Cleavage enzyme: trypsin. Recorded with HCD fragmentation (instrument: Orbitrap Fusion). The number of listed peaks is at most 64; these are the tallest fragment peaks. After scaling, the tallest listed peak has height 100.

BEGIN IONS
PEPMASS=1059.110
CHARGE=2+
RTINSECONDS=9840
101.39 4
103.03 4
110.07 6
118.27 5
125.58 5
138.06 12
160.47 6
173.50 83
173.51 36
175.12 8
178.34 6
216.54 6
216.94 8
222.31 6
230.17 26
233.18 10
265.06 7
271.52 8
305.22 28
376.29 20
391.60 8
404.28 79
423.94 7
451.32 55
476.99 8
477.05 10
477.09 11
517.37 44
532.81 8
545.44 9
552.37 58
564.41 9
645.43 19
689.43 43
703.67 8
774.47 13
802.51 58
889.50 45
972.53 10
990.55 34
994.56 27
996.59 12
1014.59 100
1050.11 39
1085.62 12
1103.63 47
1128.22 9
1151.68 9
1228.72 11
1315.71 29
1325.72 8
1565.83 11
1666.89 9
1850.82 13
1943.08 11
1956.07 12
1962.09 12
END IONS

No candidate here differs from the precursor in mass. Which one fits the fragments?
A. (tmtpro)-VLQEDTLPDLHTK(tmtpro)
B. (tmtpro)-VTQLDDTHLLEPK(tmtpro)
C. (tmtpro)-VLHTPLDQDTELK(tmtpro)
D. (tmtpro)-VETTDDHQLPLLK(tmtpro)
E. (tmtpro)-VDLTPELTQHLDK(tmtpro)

A, that is, (tmtpro)-VLQEDTLPDLHTK(tmtpro). Matching b and y ions: 14 for A, 3 for B, 5 for C, 4 for D and 3 for E.

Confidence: 99%
Fragment annotation: imm(H) at 110.07, tag ion at 305.22, a1 at 376.29, b1 at 404.28, y1 at 451.32, b2 at 517.37, y2 at 552.37, b3 at 645.43, y3 at 689.43, b4 at 774.47, y4 at 802.51, b5 at 889.50, b6-H2O at 972.53, b6 at 990.55, y6-H2O at 996.59, y6 at 1014.59, p-H2O 2+ at 1050.11, b7-H2O at 1085.62, b7 at 1103.63, y8 at 1228.72, b9 at 1315.71